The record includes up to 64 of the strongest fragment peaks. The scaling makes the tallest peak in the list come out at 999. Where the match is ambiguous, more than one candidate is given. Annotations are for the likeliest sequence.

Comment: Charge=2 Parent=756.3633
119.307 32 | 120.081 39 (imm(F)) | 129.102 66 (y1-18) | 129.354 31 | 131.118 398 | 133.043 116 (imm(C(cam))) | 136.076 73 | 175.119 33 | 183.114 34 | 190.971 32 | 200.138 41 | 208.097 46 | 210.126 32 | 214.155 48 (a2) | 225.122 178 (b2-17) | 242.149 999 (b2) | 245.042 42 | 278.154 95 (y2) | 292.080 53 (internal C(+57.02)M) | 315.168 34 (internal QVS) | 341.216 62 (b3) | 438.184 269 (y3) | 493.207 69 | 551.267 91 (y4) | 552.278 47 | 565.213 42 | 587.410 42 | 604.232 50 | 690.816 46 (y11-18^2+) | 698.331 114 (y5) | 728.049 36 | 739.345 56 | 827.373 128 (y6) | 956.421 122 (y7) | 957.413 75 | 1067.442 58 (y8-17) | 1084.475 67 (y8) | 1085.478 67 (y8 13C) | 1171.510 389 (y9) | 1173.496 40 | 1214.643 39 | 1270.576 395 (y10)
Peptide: LQVSQEEFLC(+57.02)MK (very strong)
Mods: carbamidomethylation on C10
Chemical formula: C65H106N16O21S2
Monoisotopic mass: 1510.7160 Da
Precursor error: -2.6 ppm
Bonds covered: 9 of 11
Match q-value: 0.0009
Protein: Progesterone receptor (PGR, P06401)
Protein positions: 811-822
Protein's organism: Homo sapiens
Order not shown by the fragments: L1-Q2, M11-K12

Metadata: This sample is of Homo sapiens origin. Recorded for this sample: material: cell line lysate, R-catcher-enriched proteins; treatment: R-catcher pull-down (N-terminal arginylation binder); extract: whole-protein tryptic digest, high-pH RPLC fractionated; fraction: high-pH fraction 05. Protein digestion was performed with trypsin. Mass spectrometer Q Exactive, fragmentation HCD.